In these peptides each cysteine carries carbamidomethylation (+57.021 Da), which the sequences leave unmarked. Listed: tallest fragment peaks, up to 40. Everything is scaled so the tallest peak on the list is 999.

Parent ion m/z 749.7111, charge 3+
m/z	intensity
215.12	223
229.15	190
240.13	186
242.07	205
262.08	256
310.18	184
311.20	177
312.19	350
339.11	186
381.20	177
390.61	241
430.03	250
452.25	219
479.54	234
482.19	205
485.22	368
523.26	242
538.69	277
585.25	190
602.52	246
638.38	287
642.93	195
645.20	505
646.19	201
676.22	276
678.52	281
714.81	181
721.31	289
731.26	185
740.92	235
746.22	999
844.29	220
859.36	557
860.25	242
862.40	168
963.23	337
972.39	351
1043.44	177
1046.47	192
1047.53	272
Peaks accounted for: {"485.22": "y_4", "645.20": "y_5", "746.22": "y_6", "859.36": "y_7", "972.39": "y_8", "1043.44": "y_9", "642.93": "y_11(2+)", "262.08": "b_2", "676.22": "b_6", "963.23": "b_9", "538.69": "b_10(2+)", "638.38": "b_12(2+)", "430.03": "b_4-H2O or y_7(2+)", "646.19": "y_5 iso1", "860.25": "y_7 iso1"}
Best hit: M[Oxidation]NSVDLTADLQALLTCPNVR (high)
Elemental formula: C93H159N27O33S2
Precursor mass error: +3.5 ppm
Bond coverage: 10 of 19
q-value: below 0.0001
Protein match: Phosphoenolpyruvate carboxykinase (ATP) (pckA, P54418)
Protein positions: 1-20
Order not shown by the fragments: M1-N2, S3-L6, T7-D9, P17-R20

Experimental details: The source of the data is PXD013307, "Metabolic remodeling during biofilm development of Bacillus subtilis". The origin of the sample is Bacillus subtilis subsp. subtilis NCIB 3610 = ATCC 6051 = DSM 10. Sample conditions: strain: NCIB 3610; material: pellicle biofilm cells; time: 32 h. Proteolysis: trypsin. Precursor fragmentation: HCD. MS2 resolution: low (0.5 m/z tolerance).